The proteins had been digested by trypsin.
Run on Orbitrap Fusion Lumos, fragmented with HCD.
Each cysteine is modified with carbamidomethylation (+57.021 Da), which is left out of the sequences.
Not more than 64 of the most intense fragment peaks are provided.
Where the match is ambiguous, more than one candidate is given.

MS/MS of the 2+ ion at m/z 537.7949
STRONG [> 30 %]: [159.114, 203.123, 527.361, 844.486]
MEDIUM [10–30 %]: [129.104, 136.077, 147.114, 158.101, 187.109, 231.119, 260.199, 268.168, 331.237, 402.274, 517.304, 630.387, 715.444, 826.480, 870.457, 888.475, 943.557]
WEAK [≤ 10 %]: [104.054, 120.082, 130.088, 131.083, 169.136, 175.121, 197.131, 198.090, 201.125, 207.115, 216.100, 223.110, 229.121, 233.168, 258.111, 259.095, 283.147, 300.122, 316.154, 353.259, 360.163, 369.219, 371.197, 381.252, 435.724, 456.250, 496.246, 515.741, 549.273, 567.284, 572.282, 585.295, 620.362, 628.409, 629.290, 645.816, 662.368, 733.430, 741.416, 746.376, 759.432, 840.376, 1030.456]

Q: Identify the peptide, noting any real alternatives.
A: SVEELN[+0.9840]AAIK (99%)

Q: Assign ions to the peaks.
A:
- y1+, 147.114
- y2+, 260.199
- y3+, 331.237
- y4+, 402.274
- y5+, 517.304
- y6+, 630.387
- y7+, 759.432
- y8+, 888.475
- b2+, 187.109
- b3+, 316.154
- y1-H2O+, 129.104
- y1-NH3+, 130.088
- y7-H2O+, 741.416
- y8-H2O+, 870.457
- a2+, 159.114
- int N[+0.9840]AA, 258.111
- int LN[+0.9840]AA, 371.197